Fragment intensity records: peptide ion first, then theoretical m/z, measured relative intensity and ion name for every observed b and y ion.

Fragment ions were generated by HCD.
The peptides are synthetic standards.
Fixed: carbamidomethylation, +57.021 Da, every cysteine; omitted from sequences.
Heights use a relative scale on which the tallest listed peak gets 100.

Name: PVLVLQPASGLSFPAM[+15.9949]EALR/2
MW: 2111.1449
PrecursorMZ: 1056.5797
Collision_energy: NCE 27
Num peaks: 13
175.119 6 y1
197.128 14 b2
310.213 50 b3
409.281 56 b4
522.365 35 b5
650.424 57 b6
803.408 24 y7
950.476 8 y8
1207.614 16 y11
1294.646 10 y12
1462.736 100 y14
1590.794 13 y15
1703.879 10 y16

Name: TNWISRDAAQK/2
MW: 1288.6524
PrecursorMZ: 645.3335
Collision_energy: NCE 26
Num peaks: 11
147.113 100 y1
216.098 55 b2
275.171 14 y2
402.177 35 b3
417.246 46 y4
537.788 53 y9++
775.406 45 y7
873.421 50 b7
888.490 46 y8
1015.496 60 b9
1143.554 99 b10

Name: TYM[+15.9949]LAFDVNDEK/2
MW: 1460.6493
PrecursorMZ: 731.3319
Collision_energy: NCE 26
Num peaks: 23
147.113 4 y1
265.118 23 b2
276.155 9 y2
391.182 5 y3
412.154 48 b3
505.225 17 y4
525.238 20 b4
596.275 21 b5
599.276 54 y10++
604.294 18 y5
680.808 9 y11++
719.321 37 y6
743.343 5 b6
858.370 3 b7
866.389 94 y7
937.426 100 y8
957.439 2 b8
1050.510 72 y9
1071.482 1 b9
1186.509 1 b10
1197.546 47 y10
1315.551 1 b11
1360.609 1 y11

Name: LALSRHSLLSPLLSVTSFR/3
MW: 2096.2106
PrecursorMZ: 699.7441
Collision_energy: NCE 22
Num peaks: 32
175.119 3 y1
185.128 3 b2
322.187 2 y2
383.222 8 b7++
409.219 8 y3
439.764 31 b8++
496.306 50 b9++
510.298 83 y9++
539.822 100 b10++
541.346 3 b5
553.814 29 y10++
588.348 9 b11++
609.336 20 y5
610.356 4 y11++
644.890 76 b12++
696.367 74 y6
701.432 76 b13++
744.948 23 b14++
765.437 3 b7
794.483 6 b15++
809.452 38 y7
845.007 6 b16++
878.521 7 b8
900.510 5 y16++
922.536 13 y8
957.052 9 y17++
991.605 19 b9
992.571 7 y18++
1019.588 59 y9
1078.637 41 b10
1106.620 27 y10
1219.704 9 y11

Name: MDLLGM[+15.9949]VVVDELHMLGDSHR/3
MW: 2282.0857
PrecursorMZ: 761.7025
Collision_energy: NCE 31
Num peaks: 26
175.119 17 y1
247.075 87 b2
312.178 2 y2
360.159 100 b3
399.210 32 y3
473.243 6 b4
476.725 3 y8++
514.237 2 y4
530.264 6 b5
571.258 21 y5
655.301 2 y11++
684.342 19 y6
704.836 11 y12++
754.370 18 y13++
803.904 15 y14++
815.383 10 y7
875.437 10 b8
877.422 21 y15++
905.932 93 y16++
952.442 11 y8
962.474 31 y17++
1019.016 9 y18++
1076.530 7 y19++
1194.568 2 y10
1309.595 7 y11
1408.664 5 y12

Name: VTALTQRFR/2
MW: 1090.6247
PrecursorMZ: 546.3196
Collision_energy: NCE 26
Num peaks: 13
175.119 100 y1
201.123 79 b2
272.160 27 b3
322.187 22 y2
385.245 12 b4
410.743 15 y6++
446.262 42 y7++
496.785 67 y8++
606.347 12 y4
707.395 34 y5
770.452 28 b7
891.516 30 y7
917.520 67 b8

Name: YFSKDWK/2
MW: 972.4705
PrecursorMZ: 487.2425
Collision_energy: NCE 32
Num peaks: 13
147.113 19 y1
311.139 17 b2
332.177 3 y5++
333.192 93 y2
398.171 3 b3
405.711 15 y6++
448.219 21 y3
526.266 3 b4
576.314 10 y4
641.293 34 b5
663.346 100 y5
810.414 46 y6
827.372 2 b6

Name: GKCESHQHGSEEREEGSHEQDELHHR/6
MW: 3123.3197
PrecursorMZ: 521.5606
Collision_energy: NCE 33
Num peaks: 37
156.593 13 y2++
175.119 65 y1
186.124 67 b2
225.122 61 y3++
281.664 50 y4++
312.178 100 y2
346.154 6 b3
350.148 12 b6++
400.855 10 y9+++
403.699 15 y6++
413.172 5 b11+++
414.177 12 b7++
448.873 3 y11+++
449.237 68 y3
467.728 19 y7++
475.197 9 b4
482.706 12 b8++
508.220 4 b13+++
511.217 4 b9++
532.249 32 y8++
562.321 15 y4
594.248 6 b15+++
600.779 6 y9++
619.254 20 b11++
629.949 15 y15+++
642.266 41 b17+++
672.806 6 y11++
672.963 11 y16+++
687.952 5 b18+++
699.288 22 b6
720.981 41 y18+++
766.667 16 y19+++
806.390 20 y6
809.354 6 y20+++
827.346 10 b7
855.009 11 b22+++
934.449 8 y7

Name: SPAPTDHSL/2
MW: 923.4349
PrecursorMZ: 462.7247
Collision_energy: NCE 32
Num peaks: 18
110.071 10 imm. H
132.102 3 y1
185.092 77 b2
219.134 8 y2
256.129 27 b3
335.164 32 y6++
353.661 6 b7++
356.193 19 y3
370.682 4 y7++
397.177 1 b8++
419.209 13 y8++
471.220 10 y4
569.257 3 b6
572.267 15 y5
669.320 100 y6
706.315 1 b7
740.357 42 y7
837.410 2 y8

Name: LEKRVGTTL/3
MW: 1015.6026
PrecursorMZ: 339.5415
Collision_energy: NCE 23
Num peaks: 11
132.102 86 y1
233.150 5 y2
243.134 40 b2
342.214 5 b6++
387.745 2 y7++
392.737 22 b7++
443.261 100 b8++
452.267 5 y8++
527.330 3 b4
683.420 6 b6
784.468 7 b7